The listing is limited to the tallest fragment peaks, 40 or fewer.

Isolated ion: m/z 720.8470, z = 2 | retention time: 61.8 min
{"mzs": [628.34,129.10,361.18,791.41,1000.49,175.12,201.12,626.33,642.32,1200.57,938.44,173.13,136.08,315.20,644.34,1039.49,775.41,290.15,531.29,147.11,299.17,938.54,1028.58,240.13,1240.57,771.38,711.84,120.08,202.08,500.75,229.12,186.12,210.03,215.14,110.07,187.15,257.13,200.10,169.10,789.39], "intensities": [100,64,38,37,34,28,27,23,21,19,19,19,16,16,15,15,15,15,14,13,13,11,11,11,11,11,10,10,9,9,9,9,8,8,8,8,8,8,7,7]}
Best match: LSGGSTMYPGISDR (confidence 0.90)
Modifications: none
Molecular formula: C60H97N17O22S
Error: +5.5 ppm
Intensity explained: 31%
Bonds covered: 6 of 13
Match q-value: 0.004
Neutral mass: 1439.679 Da
Residues whose order the peaks leave open: L1-S2, G3-S5, M7-Y8, P9-S12
What each peak is: 136.08 (immonium Y) | 173.13 (a2) | 175.12 (y1) | 201.12 (b2) | 202.08 (int SGG) | 240.13 (b3-H2O) | 290.15 (y2) | 626.33 (y6-H2O) | 644.34 (y6) | 711.84 (prec-H2O^2) | 789.39 (y7-H2O) | 938.44 (y8) | 1039.49 (y9) | 1240.57 (y12)

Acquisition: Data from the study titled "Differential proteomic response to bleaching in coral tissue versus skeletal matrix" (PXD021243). The study compares how the proteome of coral tissue and skeletal matrix of Montipora capitata responds to thermal bleaching. Colonies were split into clonal halves kept at ambient (about 25 °C) or raised (about 30 °C) temperature. The runs deposited here are skeletal matrix samples from non-bleached corals. Recorded for this sample: organism: Montipora capitata; material: skeletal matrix; treatment: non-bleached. Digestion protease: trypsin. Fragment spectra were generated by HCD and measured on Q Exactive.